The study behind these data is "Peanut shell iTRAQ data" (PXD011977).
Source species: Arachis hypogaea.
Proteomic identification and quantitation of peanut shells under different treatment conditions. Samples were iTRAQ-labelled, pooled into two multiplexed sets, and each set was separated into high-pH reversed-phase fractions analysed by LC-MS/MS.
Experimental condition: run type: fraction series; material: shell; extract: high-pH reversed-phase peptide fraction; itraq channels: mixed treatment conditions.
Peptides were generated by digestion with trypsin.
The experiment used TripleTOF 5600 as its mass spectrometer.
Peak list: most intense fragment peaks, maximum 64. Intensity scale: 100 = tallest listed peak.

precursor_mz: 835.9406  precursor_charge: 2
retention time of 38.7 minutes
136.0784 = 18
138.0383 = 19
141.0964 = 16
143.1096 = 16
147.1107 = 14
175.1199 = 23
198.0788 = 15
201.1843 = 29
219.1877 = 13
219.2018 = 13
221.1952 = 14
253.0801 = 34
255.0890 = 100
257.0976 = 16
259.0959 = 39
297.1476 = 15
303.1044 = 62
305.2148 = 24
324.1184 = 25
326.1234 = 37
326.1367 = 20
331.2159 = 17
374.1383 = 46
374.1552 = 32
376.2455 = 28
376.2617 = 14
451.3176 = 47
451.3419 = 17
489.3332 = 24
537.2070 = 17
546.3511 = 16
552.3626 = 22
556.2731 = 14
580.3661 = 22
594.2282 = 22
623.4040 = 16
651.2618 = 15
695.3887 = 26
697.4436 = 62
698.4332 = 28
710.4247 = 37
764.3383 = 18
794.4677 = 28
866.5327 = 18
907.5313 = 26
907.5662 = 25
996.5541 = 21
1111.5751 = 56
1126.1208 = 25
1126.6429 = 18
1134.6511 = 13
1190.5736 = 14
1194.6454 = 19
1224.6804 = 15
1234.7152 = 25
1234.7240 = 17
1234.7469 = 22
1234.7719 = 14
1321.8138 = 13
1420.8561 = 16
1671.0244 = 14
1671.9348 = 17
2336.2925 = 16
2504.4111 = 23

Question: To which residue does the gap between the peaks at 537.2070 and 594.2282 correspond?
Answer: gap=57.0212; residue=glycine (G); residue mass=57.0215

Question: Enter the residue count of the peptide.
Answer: The peptide is 12 residues long.

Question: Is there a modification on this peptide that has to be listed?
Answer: Yep: acetylation on the N-terminus and an iTRAQ 8-plex tag on K12.

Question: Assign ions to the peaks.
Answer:
451.3176 → y1+ +K[+304.2054]
580.3661 → y2+ +E
695.3887 → y3+ +D
794.4677 → y4+ +V
907.5313 → y5+ +L
1134.6511 → y8+ +GGI
303.1044 → b2+ +[+42.0106]-ME
374.1383 → b3+ +A
537.2070 → b4+ +Y
594.2282 → b5+ +G
651.2618 → b6+ +G
764.3383 → b7+ +I
136.0784 → imm. Y
305.2148 → cleaved tag

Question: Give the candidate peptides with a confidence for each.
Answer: [+42.0106]-MEAYGGILVDEK[+304.2054] [99%]

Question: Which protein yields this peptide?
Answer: DNA replication licensing factor MCM6 (Ahy_A04g020726, A0A445DIN1), residues 1 to 12 (other genes whose proteins hold it: 1).

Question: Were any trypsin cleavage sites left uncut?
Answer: Missed cleavages: none.

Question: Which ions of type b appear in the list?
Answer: b2, b3, b4, b5, b6 and b7.